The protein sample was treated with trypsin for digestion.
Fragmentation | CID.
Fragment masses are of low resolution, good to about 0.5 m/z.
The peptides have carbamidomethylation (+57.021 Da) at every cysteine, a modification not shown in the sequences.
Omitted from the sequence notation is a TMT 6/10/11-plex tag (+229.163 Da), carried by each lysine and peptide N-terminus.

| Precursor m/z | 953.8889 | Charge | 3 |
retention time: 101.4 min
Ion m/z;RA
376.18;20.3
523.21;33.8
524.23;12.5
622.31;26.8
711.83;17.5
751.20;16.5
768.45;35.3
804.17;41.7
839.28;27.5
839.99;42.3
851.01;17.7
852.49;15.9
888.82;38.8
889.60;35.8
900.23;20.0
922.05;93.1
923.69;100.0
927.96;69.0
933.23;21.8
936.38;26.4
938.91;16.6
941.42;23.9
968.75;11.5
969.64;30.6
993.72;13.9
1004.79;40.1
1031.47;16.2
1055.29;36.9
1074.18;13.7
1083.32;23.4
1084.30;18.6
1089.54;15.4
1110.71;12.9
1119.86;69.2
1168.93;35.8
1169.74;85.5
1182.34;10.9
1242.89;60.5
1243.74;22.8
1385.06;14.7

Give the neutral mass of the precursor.
(m/z − 1.00728) × 3 = 2858.645 Da.

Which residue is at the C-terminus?
The residue is lysine (K).

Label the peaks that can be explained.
{"y1 +K": 376.18, "y2 +F": 523.21, "y3 +V": 622.31, "y4 +E": 751.20, "y5 +T": 852.49, "y6 +A": 923.69, "y7 +C": 1083.32, "y8 +V": 1182.34, "b12^2+": 711.83, "b13^2+ +I": 768.45, "b15^2+ +AA": 839.99, "b16^2+ +V": 888.82, "b17^2+ +C": 968.75, "b18^2+ +A": 1004.79, "b19^2+ +T": 1055.29, "b20^2+ +E": 1119.86, "b21^2+ +V": 1168.93, "b22^2+ +F": 1242.89, "y18-18^2+": 1031.47, "b14^2+ or y13^2+": 804.17, "b20-18^2+ or a9": 1110.71, "y2 iso1": 524.23, "y7 iso1": 1084.30}

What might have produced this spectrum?
RIIPAVASTNAVIAAVCATEVFK (very high)

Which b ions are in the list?
b12, b13, b15, b16, b17, b18, b19, b20, b21 and b22.